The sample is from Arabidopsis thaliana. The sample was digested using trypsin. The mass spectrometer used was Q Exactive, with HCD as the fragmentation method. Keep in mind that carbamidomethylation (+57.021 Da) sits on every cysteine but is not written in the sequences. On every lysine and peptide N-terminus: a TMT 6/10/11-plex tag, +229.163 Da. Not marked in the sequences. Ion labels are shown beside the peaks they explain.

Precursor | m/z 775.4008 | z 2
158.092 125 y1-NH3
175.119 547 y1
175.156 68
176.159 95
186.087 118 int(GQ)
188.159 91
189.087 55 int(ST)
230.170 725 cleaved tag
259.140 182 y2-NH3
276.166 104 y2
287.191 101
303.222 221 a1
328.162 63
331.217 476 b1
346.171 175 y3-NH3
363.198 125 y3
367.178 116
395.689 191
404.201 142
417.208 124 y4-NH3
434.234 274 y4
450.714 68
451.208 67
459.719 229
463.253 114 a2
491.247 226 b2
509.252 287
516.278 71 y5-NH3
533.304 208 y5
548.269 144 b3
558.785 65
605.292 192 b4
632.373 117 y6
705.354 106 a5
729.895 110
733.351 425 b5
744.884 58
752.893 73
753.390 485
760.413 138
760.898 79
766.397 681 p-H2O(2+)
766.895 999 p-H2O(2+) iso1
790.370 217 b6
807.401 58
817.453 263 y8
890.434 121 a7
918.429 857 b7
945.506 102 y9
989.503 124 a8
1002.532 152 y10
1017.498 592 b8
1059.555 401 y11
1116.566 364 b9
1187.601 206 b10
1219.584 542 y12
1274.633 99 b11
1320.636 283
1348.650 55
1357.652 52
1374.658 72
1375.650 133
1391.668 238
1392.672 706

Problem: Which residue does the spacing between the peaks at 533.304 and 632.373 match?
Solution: The distance between the peaks is 99.069, which fits the residue mass of valine (V), 99.068.

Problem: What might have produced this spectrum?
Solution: TCGGQGQVVASTR [99%]

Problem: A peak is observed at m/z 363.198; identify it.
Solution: m/z 363.198 = y3; the last 3 residues (STR), charge 1+.